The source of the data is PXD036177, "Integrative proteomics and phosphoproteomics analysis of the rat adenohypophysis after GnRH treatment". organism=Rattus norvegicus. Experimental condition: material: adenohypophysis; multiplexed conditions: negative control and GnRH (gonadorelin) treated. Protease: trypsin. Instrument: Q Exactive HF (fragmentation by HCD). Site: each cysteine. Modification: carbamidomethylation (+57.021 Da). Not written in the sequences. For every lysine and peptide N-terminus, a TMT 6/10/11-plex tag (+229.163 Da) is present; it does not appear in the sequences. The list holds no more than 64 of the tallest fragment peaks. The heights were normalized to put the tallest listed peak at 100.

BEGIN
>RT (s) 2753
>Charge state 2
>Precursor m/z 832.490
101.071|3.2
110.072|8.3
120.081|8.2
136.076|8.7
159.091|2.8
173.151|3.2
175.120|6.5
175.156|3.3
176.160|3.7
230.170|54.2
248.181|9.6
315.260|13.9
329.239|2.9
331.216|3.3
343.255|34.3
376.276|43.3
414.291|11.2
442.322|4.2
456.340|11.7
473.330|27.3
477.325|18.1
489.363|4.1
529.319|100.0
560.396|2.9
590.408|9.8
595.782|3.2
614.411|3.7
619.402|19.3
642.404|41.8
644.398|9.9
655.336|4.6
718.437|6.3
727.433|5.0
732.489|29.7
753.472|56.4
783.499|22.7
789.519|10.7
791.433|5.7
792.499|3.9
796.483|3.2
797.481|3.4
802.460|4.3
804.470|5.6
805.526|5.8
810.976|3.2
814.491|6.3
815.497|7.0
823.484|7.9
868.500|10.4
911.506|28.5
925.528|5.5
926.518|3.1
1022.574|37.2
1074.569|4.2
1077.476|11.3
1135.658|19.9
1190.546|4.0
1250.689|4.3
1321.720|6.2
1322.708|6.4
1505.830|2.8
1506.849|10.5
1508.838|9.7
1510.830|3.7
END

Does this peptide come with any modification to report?
Yes, deamidation on N7.

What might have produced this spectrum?
#1 LADLPGN(deam)YITK, 99%

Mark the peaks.
529.319 is b3; 753.472 is y4; 230.170 is tag ion; 376.276 is y1; 642.404 is b4; 1022.574 is y7; 343.255 is b1; 911.506 is b7; 1135.658 is y8; 477.325 is y2; 315.260 is a1; 414.291 is b2; 868.500 is y5; 590.408 is y3; 136.076 is immonium Y; 823.484 is prec-H2O++; 1321.720 is y10; 925.528 is y6; 1250.689 is y9; 1074.569 is b8; 614.411 is a4; 797.481 is b6 13C; 796.483 is b6

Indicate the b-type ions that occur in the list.
b1, b2, b3, b4, b6, b7 and b8.